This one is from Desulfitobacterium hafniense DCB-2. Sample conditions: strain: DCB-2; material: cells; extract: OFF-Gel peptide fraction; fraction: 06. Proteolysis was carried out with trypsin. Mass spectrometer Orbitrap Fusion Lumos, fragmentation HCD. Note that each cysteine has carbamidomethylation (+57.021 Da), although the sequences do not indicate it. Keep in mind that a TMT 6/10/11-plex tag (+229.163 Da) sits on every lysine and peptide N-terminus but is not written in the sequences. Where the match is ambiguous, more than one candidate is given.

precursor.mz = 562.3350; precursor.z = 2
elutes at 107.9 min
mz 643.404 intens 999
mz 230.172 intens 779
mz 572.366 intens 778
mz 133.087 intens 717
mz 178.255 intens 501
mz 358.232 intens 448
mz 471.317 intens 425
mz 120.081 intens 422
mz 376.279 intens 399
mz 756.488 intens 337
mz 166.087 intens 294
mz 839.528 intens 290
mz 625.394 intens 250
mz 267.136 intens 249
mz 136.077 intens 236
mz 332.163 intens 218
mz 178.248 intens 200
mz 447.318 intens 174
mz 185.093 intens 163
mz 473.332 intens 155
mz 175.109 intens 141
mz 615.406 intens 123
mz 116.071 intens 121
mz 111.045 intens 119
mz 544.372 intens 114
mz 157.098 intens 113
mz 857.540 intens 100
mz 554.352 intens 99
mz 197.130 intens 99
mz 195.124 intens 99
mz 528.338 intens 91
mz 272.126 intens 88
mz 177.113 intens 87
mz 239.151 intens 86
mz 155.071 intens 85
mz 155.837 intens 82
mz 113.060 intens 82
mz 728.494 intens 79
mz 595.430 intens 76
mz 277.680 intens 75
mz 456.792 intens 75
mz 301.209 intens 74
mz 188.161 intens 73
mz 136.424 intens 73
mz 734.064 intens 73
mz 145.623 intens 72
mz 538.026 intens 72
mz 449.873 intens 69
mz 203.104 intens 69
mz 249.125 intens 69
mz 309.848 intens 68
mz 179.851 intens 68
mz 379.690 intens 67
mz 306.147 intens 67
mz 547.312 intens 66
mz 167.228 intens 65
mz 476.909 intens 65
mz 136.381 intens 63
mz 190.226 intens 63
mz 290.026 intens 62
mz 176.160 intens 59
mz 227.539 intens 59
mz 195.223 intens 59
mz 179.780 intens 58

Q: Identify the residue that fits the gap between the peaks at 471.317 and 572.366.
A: The observed gap, 101.049, agrees with the residue mass of threonine (T), 101.048.

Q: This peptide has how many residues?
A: It contains 8 residues.

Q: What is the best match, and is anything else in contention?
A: QLTALTTF, 0.99

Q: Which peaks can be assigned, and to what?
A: 120.081 is immonium F; 166.087 is y_1; 175.109 is int(TT-CO); 185.093 is int(TT-H2O); 203.104 is int(TT); 230.172 is tag ion; 249.125 is y_2-H2O; 267.136 is y_2; 358.232 is b_1; 471.317 is b_2; 544.372 is a_3; 554.352 is b_3-H2O; 572.366 is b_3; 615.406 is a_4; 625.394 is b_4-H2O; 643.404 is b_4; 728.494 is a_5; 756.488 is b_5; 839.528 is b_6-H2O; 857.540 is b_6

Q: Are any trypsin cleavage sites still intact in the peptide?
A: No.

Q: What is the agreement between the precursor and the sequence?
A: Error in ppm: +5.9 (calculated m/z 562.3317).

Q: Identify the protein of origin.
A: DUF1156 domain-containing protein (Dhaf_0638, B8FV57), residues 381 to 388.

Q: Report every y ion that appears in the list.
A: y1 and y2.